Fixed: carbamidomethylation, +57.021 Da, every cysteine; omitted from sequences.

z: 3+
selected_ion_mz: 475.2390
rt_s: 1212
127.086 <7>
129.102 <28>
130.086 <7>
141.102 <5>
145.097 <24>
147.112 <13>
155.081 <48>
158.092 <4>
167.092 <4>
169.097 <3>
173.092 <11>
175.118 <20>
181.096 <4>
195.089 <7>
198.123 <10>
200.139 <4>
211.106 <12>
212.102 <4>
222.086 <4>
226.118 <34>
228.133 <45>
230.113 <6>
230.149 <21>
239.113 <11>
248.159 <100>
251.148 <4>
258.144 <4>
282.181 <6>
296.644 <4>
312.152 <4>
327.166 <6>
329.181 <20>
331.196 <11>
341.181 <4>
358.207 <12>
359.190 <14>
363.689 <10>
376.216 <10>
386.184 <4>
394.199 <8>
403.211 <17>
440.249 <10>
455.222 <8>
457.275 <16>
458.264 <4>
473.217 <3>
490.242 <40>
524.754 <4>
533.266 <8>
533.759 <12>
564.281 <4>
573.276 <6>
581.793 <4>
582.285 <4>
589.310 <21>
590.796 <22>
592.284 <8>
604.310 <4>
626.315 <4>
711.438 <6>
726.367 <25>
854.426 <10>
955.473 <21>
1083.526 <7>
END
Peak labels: 175.12 y1 +R, 403.21 y3 +PM, 490.24 y4 +S, 589.31 y5 +V, 726.37 y6 +H, 363.69 y6++, 854.43 y7 +Q, 955.47 y8 +T, 1083.53 y9 +Q, 590.80 y10++ +P, 394.20 y10+++, 626.32 y11++ +A, 173.09 b2 +AT, 341.18 b4 +AP, 158.09 y1-NH3, 386.18 y3-NH3, 473.22 y4-NH3, 533.27 y9-H2O++, 533.76 y9-NH3++, 581.79 y10-H2O++, 582.29 y10-NH3++, 155.08 b2-H2O, 226.12 b3-H2O, 145.10 a2, 141.10 int AP-CO, 169.10 int AP, 212.10 int QT-H2O, 230.11 int QT, 327.17 int PQT, 455.22 int PQTQ, 592.28 int PQTQH
Sequence: ATAPQTQHVSPMR - 99%
Mods: none
Backbone bonds with an ion: 10 of 12
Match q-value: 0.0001
Protein: Elongation factor 1-delta (Eef1d, P57776)
Residues: 124-136
Organism: Mus musculus
Neutral mass: 1422.695 Da
Residues whose order the peaks leave open: A1-T2, P11-M12

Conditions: Sample origin: Mus musculus. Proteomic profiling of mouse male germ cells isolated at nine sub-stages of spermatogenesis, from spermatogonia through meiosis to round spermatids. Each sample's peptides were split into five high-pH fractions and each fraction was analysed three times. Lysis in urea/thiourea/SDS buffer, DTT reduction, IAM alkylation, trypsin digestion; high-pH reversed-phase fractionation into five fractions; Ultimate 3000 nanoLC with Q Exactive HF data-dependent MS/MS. Conditions of this sample: material: male germ cells; fraction: fraction 3. Digestion: trypsin. The peptide ions were fragmented by HCD; the mass spectrometer was Q Exactive HF.